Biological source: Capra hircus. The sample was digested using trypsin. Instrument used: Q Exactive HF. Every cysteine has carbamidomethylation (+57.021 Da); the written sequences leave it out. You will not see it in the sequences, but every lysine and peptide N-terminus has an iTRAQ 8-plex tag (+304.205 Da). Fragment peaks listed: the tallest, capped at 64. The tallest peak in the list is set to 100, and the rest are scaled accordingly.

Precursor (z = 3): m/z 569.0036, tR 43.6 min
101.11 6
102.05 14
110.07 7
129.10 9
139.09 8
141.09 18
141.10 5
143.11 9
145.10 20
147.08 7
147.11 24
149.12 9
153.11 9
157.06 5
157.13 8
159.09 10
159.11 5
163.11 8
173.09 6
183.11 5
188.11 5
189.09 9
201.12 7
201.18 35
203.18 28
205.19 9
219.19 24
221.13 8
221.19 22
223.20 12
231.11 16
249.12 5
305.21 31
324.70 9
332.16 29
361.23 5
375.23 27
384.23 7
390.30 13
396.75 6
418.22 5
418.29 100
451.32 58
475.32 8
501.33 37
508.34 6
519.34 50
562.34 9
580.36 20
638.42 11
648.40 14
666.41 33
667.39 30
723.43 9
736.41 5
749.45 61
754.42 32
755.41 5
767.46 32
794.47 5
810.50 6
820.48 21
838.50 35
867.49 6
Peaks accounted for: y1 +K at 451.32 | y2 +E at 580.36 | y3 +S at 667.39 | y4 +S at 754.42 | b1 +I at 418.29 | b2 +T at 519.34 | b3 +F at 666.41 | b4 +T at 767.46 | b5 +A at 838.50 | y2-H2O at 562.34 | y4-H2O at 736.41 | b2-H2O at 501.33 | b3-H2O at 648.40 | b4-H2O at 749.45 | b5-H2O at 820.48 | a1 at 390.30 | a3 at 638.42 | a5 at 810.50 | int(TA) at 173.09 | int(LS-H2O) at 183.11 | int(LS) at 201.12 | int(TF-CO) at 221.13 | int(TF-H2O) at 231.11 | int(TF) at 249.12 | immonium E at 102.05 | tag ion at 305.21
First choice: ITFTALSSEK (0.99)
Theoretical neutral mass: 1703.9919 Da; Error: -1.7 ppm; Intensity explained: 60%; Bonds covered: 9 of 9; Order not fixed by the main ion series: none